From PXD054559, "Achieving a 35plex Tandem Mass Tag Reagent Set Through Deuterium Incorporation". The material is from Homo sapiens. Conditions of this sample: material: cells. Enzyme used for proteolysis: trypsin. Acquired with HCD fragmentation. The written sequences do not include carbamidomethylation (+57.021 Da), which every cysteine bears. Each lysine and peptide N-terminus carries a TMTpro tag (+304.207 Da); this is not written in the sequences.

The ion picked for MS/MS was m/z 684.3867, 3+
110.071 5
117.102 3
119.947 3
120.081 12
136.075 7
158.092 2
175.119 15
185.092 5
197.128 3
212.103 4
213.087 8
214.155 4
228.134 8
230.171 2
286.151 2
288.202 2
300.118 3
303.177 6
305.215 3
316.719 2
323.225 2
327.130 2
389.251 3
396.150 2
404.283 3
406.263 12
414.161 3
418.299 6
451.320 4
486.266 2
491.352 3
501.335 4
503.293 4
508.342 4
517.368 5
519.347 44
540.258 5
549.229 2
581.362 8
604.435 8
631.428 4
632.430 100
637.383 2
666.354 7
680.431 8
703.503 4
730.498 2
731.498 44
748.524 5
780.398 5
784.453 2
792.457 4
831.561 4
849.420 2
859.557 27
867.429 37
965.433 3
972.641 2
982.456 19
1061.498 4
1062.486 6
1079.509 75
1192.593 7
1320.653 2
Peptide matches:
1. TLLVQLPDSNYNTLR 0.99
Elemental formula: C85[13C]7H152N22[15N]2O28; Error: -0.0 ppm; Matched intensity: 82%; Bonds covered: 14 of 14; From protein: GEM-interacting protein (GMIP, Q9P107); Measured neutral mass: 2050.138 Da
Peak annotations:
  136.075 imm(Y)
  158.092 y1-NH3
  175.119 y1
  185.092 int. PD-CO
  213.087 int. PD
  228.134 int. VQ
  288.202 y2
  300.118 int. PDS
  305.215 tag ion
  389.251 y3
  406.263 b1
  414.161 int. PDSN
  486.266 y4-NH3
  491.352 a2
  501.335 b2-H2O
  503.293 y4
  519.347 b2
  540.258 y9²⁺
  604.435 a3
  632.430 b3
  666.354 y5
  703.503 a4
  731.498 b4
  780.398 y6
  831.561 a5
  849.420 y7-H2O
  859.557 b5
  867.429 y7
  965.433 y8-NH3
  972.641 b6
  982.456 y8
  1061.498 y9-H2O
  1062.486 y9-NH3
  1079.509 y9
  1192.593 y10
  1320.653 y11